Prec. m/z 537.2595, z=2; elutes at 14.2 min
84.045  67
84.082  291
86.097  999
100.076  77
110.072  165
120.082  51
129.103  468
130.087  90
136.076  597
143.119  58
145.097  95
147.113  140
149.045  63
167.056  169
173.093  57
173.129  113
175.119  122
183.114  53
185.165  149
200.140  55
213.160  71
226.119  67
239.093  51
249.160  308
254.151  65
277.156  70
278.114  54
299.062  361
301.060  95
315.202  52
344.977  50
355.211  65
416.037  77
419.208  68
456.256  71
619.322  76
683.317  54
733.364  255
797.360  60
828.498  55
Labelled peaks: 175.12 [y1], 419.21 [y3], 683.32 [y5], 797.36 [y6], 277.16 [b2], 355.21 [y3-CH4SO], 456.26 [y4-CH4SO], 619.32 [y5-CH4SO], 733.36 [y6-CH4SO], 249.16 [a2], 86.10 [immonium L/I], 136.08 [immonium Y]
Hits:
#1 IYNYTPM[Oxidation]R: 0.55
#2 other: 0.45
Precursor neutral mass: 1072.504 Da

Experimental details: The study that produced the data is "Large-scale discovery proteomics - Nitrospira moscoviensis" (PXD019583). Organism of origin: Nitrospira moscoviensis. Digestion protease: trypsin. Data were collected on Q Exactive.